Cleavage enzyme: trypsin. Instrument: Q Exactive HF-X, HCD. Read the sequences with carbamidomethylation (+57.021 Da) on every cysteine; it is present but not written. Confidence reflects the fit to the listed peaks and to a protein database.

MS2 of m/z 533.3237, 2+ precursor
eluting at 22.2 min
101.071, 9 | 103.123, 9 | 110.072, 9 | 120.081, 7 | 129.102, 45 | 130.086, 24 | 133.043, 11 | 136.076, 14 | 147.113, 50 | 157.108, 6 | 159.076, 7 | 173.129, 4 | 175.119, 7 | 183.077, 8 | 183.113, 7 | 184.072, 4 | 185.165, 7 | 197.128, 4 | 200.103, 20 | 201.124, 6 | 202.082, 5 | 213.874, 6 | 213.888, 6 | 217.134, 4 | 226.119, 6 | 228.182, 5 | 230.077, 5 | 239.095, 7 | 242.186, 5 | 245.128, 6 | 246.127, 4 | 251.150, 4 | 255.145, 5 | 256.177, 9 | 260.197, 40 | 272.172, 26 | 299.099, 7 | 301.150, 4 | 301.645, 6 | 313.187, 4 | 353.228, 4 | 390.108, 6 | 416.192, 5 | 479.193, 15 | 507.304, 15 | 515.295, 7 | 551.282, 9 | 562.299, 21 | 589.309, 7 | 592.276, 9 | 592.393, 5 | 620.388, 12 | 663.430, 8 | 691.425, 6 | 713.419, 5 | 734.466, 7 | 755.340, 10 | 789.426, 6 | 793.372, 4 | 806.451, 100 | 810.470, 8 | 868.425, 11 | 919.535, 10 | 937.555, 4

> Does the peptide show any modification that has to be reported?
No reportable modification.

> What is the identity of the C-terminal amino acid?
Lysine, i.e. K.

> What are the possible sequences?
* RVPPGLADLK: 99%

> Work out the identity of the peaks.
129.102 [y1-H2O], 130.086 [y1-NH3], 147.113 [y1], 197.128 [VP internal], 228.182 [a2], 242.186 [y2-H2O], 256.177 [b2], 260.197 [y2], 353.228 [b3], 507.304 [b5], 551.282 [PPGLAD internal], 592.393 [a6], 620.388 [b6], 663.430 [a7], 691.425 [b7], 713.419 [y7], 789.426 [b8-NH3], 806.451 [b8], 810.470 [y8], 919.535 [b9]

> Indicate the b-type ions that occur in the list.
b2, b3, b5, b6, b7, b8 and b9.

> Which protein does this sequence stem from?
Asporin L homeolog (aspn.L, Q5XHD6), residues 302 to 311; it is shared, with other genes numbering 1.